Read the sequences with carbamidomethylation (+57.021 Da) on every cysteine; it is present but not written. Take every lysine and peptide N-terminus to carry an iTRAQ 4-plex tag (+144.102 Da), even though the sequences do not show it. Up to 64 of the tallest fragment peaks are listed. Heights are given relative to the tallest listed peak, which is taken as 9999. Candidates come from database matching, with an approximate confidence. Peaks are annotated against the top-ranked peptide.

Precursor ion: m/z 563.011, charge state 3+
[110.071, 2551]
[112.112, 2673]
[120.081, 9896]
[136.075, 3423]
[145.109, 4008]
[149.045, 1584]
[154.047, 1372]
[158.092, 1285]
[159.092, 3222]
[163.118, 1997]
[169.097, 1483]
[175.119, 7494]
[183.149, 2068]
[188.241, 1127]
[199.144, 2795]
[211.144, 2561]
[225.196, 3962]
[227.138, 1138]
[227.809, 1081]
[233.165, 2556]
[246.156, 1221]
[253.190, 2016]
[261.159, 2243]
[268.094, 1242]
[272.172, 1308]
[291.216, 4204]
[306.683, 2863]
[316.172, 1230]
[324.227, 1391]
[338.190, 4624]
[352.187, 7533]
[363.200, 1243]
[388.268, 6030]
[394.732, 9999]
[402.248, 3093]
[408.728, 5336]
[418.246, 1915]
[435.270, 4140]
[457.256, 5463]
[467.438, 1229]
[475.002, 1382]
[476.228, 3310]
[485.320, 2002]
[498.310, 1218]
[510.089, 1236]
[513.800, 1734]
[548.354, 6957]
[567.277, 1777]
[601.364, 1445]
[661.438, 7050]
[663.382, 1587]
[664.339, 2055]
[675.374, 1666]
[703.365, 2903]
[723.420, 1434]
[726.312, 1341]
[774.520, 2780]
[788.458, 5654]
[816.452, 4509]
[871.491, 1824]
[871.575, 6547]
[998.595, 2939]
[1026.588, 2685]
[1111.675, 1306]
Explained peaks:
mz,ion
120.081,immonium F
352.187,b4++
175.119,y1
661.438,y5
548.354,y4
871.575,y7
788.458,a5
457.256,b6++
408.728,b5++
816.452,b5
435.270,y3
145.109,intact tag
998.595,a7
703.365,b4
774.520,y6
1026.588,b7
211.144,LP internal
233.165,IF-CO internal
261.159,IF internal
183.149,LP-CO internal
418.246,y3-NH3
513.800,b7++
675.374,a4
324.227,LPL internal
272.172,b3++
158.092,y1-NH3
Putative peptide: LRECLPLIIFLR (99%)
Modifications: only the fixed ones
Formula: C76[13C]3H135N20[15N]O17S
Share of listed intensity explained: 54%
Backbone bonds with an ion: 8 of 11
From protein: Small ribosomal subunit protein eS4 (Rps4x, P62702)
Protein positions: 38-49
Neutral mass: 1686.011 Da
Residues whose order the peaks leave open: L1-E3, F10-L11

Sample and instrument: The sample under study is from Mus musculus. Recorded for this sample: material: sperm; itraq mix: Cmtm4 knockout and wild type. Proteolytic enzyme: trypsin. The instrument used was Q Exactive.